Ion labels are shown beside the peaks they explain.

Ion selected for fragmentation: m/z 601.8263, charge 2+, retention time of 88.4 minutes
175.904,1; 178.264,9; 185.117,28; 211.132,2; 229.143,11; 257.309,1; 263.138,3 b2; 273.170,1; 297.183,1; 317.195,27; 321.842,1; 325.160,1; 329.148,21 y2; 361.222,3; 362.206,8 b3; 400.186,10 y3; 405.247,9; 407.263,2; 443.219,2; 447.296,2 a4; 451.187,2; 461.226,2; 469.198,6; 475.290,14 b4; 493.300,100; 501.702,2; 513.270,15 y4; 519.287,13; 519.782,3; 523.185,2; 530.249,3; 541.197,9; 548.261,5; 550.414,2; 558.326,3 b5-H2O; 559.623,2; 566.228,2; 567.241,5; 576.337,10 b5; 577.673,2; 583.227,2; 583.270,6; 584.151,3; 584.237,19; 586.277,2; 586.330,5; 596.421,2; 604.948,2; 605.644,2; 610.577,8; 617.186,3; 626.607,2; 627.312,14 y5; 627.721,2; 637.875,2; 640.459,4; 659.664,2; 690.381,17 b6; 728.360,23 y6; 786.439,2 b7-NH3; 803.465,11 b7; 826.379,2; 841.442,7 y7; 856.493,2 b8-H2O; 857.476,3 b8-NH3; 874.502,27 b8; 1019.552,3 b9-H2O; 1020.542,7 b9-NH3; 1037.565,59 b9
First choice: VYVLTNLAYF
Reliability: 0.99
Chemical formula: C60H87N11O15
Calculated monoisotopic mass: 1201.6383 Da
Precursor error: -0.2 ppm
Bond coverage: 8 of 9
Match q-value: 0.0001
Source protein: Large neutral amino acids transporter small subunit 1 (SLC7A5, Q01650)
Location: 288-297
Organism: Homo sapiens
Residues the ladder does not order: V1-Y2

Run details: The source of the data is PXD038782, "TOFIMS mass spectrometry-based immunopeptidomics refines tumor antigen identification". Derived from Homo sapiens. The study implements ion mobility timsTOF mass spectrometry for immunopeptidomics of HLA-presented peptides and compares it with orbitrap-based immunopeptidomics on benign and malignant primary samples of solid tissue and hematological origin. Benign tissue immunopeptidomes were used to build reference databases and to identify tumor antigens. The samples were not digested with a protease. MS2 fragmentation method: CID.